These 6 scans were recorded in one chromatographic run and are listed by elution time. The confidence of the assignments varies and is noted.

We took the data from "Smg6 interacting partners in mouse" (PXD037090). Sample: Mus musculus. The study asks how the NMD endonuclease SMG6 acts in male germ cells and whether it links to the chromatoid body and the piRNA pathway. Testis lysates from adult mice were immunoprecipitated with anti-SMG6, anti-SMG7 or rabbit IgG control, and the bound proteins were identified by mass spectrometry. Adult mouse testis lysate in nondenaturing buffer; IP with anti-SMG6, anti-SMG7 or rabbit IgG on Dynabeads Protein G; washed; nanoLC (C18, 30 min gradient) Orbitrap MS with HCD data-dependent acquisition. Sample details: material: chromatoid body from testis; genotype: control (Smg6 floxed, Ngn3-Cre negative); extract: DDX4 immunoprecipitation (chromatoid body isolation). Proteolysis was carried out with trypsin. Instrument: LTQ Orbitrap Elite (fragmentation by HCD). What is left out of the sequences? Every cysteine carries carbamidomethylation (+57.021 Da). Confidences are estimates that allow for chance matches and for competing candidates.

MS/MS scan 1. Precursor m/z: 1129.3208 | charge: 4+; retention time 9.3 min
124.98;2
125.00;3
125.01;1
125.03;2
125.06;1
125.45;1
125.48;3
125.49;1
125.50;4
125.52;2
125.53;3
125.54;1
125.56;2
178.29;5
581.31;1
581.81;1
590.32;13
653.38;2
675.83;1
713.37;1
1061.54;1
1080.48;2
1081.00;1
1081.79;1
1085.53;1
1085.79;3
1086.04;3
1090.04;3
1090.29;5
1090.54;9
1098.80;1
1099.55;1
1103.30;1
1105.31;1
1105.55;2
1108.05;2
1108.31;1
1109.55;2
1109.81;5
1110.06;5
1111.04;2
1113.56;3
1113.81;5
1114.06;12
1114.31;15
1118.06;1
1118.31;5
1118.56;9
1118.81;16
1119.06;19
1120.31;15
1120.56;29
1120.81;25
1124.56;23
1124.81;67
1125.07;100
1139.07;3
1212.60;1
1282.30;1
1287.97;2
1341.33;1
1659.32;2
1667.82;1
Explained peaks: 653.38: y5; 590.32: y10++; 1139.07: y21++; 1119.06: b19++; 1667.82: b30++; 581.31: y10-H2O++; 581.81: y10-NH3++; 1110.06: b19-H2O++; 1659.32: b30-NH3++; 1124.56: prec-H2O++++; 1124.81: prec-NH3++++; 1125.07: prec-NH3++++ isotope
Call: YRRPFRPRPPQQPTTEGGDGETKPSQGPTDGSRPEPQRPR selected as M+1
Probability correct: 60%

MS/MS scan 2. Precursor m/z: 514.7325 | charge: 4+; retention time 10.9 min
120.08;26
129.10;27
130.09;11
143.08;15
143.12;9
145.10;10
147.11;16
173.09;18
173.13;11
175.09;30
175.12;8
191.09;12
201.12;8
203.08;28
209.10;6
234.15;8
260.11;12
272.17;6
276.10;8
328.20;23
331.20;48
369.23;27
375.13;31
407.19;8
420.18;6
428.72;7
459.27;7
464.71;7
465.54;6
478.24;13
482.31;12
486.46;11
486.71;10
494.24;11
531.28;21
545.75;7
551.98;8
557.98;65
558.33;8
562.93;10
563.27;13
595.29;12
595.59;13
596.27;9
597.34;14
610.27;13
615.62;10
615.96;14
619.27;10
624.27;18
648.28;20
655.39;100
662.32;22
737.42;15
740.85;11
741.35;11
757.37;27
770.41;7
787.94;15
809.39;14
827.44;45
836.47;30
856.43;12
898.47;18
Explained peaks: 147.11: y1; 234.15: y2; 331.20: y3; 531.28: y5; 662.32: y6; 809.39: y7; 545.75: y10++; 595.29: y11++; 740.85: y14++; 494.24: y14+++; 595.59: y16+++; 619.27: y17+++; 464.71: y17++++; 648.28: y18+++; 486.46: y18++++; 201.12: b2; 624.27: b12++; 465.54: b13+++; 129.10: y1-H2O; 130.09: y1-NH3; 478.24: b5-H3PO4; 173.13: a2; 120.08: immonium F; 486.71: y18++++ isotope; 741.35: y14++ isotope
Call: LSAHS(ph)PGHVSGHFMAEPSK
Probability correct: 90%
Calculated mass: 2054.9034 Da; Precursor mass error: -1.2 ppm; Share of listed intensity explained: 34%; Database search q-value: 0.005; Protein match: Tudor domain-containing protein 6 (Tdrd6, P61407); Organism: Mus musculus; Order not fixed by the main ion series: H4-S5, P6-H8, S10-H12, A15-E16

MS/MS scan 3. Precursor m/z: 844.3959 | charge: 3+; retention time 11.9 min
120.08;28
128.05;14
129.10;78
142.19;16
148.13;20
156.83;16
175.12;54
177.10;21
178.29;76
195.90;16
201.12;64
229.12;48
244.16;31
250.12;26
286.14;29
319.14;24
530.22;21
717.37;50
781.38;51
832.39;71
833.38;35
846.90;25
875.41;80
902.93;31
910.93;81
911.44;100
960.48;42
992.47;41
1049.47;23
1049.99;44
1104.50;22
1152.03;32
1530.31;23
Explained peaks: 175.12: y1; 717.37: y7; 832.39: y8; 960.48: y9; 781.38: y15++; 846.90: y16++; 875.41: y17++; 910.93: y18++; 992.47: y19++; 1049.47: y20++; 229.12: b2; 286.14: b3; 530.22: b5-NH3; 201.12: a2; 120.08: immonium F; 911.44: y18++ isotope
Call: VEGFNYAGMGNSTNKKDAQSNAAR selected as M+1
Probability correct: 65%
Close rivals: VEGFN(deam)YAGMGNSTNKKDAQSNAAR (30%)
Protein match: ATP-dependent RNA helicase A (Dhx9, O70133); Organism: Mus musculus

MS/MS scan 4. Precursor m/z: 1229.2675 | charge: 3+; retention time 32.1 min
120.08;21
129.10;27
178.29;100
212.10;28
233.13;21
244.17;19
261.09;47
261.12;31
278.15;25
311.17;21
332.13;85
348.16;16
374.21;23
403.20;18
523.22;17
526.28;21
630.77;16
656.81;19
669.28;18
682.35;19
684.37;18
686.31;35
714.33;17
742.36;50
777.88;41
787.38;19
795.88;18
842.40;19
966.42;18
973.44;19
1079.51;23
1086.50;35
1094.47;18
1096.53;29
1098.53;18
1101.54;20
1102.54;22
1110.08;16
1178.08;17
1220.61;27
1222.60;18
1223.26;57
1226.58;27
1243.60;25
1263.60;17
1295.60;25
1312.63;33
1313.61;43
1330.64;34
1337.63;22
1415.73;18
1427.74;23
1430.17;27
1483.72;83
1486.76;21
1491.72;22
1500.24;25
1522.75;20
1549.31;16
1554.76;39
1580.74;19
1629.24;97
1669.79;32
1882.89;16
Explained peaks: 278.15: y2; 842.40: y7; 973.44: y8; 1101.54: y9; 1483.72: y13; 742.36: y13++; 1554.76: y14; 777.88: y14++; 1669.79: y15; 1882.89: y17; 1178.08: y21++; 1500.24: y27++; 526.28: b4; 686.31: b5; 1096.53: b9; 1243.60: b10; 1330.64: b11; 714.33: b12++; 795.88: b13++; 129.10: y1-H2O; 261.12: y2-NH3; 374.21: y3-NH3; 1491.72: y27-NH3++; 669.28: b5-NH3; 966.42: b8-NH3; 1079.51: b9-NH3; 1226.58: b10-NH3; 1312.63: b11-H2O; 1313.61: b11-NH3; 656.81: b11-H2O++; 787.38: b13-NH3++; 1223.26: prec-NH3+++; 348.16: internal SPY; 120.08: immonium F; 1102.54: y9 isotope
Call: QLFHCPEALFSPYLVNVDAPGIDKMCFGSIMK selected as M+1
Probability correct: 90%
Calculated mass: 3683.7649 Da; Share of listed intensity explained: 54%; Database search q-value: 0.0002; Protein match: Actin-related protein T3 (Actrt3, Q8BXF8); Organism: Mus musculus; Order not fixed by the main ion series: Q1-H4, P6-L9, L14-V15, N16-V17, P20-D23, C26-I30, M31-K32

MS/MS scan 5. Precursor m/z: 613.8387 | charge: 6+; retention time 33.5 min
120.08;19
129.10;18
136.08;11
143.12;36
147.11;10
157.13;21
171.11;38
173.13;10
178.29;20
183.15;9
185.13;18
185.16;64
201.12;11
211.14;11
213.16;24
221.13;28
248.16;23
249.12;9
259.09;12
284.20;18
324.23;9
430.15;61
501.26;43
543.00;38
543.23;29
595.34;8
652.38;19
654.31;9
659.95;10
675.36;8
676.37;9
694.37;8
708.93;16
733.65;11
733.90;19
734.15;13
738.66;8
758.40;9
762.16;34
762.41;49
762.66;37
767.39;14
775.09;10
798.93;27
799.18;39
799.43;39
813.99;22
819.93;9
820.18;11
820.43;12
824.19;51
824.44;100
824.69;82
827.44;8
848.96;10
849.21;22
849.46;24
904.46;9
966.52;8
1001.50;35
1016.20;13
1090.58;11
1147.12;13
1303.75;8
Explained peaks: 147.11: y1; 248.16: y2; 654.31: y5; 767.39: y6; 904.46: y7; 1001.50: y8; 501.26: y8++; 775.09: y20+++; 171.11: b2; 284.20: b3; 129.10: y1-H2O; 143.12: a2; 120.08: immonium F; 136.08: immonium Y
Call: VALVTFNSAAHNKPSLIRDLLDSVLPHLYNETK selected as M+2
Probability correct: 85%
Calculated mass: 3674.9784 Da; Share of listed intensity explained: 20%; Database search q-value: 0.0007; Protein match: Cullin-associated NEDD8-dissociated protein 1 (Cand1, Q6ZQ38); Organism: Mus musculus; Order not fixed by the main ion series: V1-A2, V4-K13, P14-L25, Y29-E31

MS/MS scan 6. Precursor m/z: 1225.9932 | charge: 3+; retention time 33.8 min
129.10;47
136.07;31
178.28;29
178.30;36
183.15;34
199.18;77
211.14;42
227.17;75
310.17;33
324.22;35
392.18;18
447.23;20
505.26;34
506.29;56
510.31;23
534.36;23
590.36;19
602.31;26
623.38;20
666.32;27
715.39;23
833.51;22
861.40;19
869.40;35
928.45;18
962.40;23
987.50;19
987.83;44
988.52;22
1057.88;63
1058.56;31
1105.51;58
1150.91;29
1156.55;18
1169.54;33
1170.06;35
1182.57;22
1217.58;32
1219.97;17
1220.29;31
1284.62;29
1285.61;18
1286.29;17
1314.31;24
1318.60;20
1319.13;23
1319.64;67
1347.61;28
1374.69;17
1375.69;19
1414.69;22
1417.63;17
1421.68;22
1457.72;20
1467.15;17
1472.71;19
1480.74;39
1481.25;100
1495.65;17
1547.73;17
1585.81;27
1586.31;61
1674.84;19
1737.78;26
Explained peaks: 310.17: y2; 506.29: y4; 666.32: y5; 928.45: y7; 1156.55: y9; 1284.62: y10; 1421.68: y11; 1105.51: y19++; 1319.13: y22++; 1375.69: y23++; 1480.74: y25++; 1585.81: y27++; 227.17: b2; 505.26: b4; 602.31: b5; 715.39: b6; 129.10: y1-H2O; 1217.58: y21-NH3++; 988.52: b18-H2O++; 1674.84: b29-NH3++; 199.18: a2; 1219.97: prec-NH3+++; 324.22: internal LPI; 392.18: internal LYD; 623.38: internal PIIWL; 136.07: immonium Y; 1319.64: y22++ isotope; 1481.25: y25++ isotope; 1586.31: y27++ isotope
Call: ILYDPLPIIWLKPGESASFLHQDIYVCPVYK selected as M+1
Probability correct: 90%
Calculated mass: 3673.9258 Da; Share of listed intensity explained: 54%; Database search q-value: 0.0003; Protein match: Dynein axonemal heavy chain 3 (Dnah3, Q8BW94); Organism: Mus musculus; Order not fixed by the main ion series: Y3-D4, P7-I8, W10-K12, P13-L20, D23-I24, Y25-V26, P28-V29, Y30-K31